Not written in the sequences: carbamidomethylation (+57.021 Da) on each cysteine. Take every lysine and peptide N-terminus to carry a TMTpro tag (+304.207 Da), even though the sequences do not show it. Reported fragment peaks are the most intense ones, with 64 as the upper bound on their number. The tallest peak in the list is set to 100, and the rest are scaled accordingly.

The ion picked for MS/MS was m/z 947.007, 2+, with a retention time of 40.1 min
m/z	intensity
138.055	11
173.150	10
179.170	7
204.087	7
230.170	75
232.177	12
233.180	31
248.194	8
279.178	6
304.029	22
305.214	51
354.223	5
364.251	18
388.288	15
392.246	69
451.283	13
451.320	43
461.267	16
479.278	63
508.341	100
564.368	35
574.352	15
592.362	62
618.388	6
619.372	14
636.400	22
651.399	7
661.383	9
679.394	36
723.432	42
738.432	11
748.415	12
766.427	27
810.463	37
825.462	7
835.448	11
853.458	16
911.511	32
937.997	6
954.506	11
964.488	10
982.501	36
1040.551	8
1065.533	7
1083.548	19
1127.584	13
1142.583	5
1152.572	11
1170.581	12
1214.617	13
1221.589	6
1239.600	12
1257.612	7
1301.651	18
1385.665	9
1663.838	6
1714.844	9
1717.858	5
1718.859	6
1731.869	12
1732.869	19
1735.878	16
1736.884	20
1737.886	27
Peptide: SSLSSSETSSQGK
Chance of being right: 0.99
Mods: only the fixed ones
Share of listed intensity explained: 74%
Backbone bonds with an ion: 12 of 12
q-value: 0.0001
Precursor neutral mass: 1891.999 Da
Explained peaks: cleaved tag (305.214) | a1+ (364.251) | b1+ (392.246) | a2+ (451.283) | y1+ (451.320) | b2-H2O+ (461.267) | b2+ (479.278) | y2+ (508.341) | a3+ (564.368) | b3-H2O+ (574.352) | b3+ (592.362) | y3-H2O+ (618.388) | y3-NH3+ (619.372) | y3+ (636.400) | a4+ (651.399) | b4-H2O+ (661.383) | b4+ (679.394) | y4+ (723.432) | a5+ (738.432) | b5-H2O+ (748.415) | b5+ (766.427) | y5+ (810.463) | a6+ (825.462) | b6-H2O+ (835.448) | b6+ (853.458) | y6+ (911.511) | prec-H2O++ (937.997) | a7+ (954.506) | b7-H2O+ (964.488) | b7+ (982.501) | y7+ (1040.551) | b8-H2O+ (1065.533) | b8+ (1083.548) | y8+ (1127.584) | a9+ (1142.583) | b9-H2O+ (1152.572) | b9+ (1170.581) | y9+ (1214.617) | b10-H2O+ (1239.600) | b10+ (1257.612) | y10+ (1301.651) | b11+ (1385.665)

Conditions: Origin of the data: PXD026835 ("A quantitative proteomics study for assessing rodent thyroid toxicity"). Sample origin: Rattus norvegicus. Sample details: strain: Wistar (RjHan:WI), male; material: liver; fraction: 2. Peptides were produced with trypsin as the protease. The peptide ions were fragmented by HCD; the mass spectrometer was Q Exactive HF.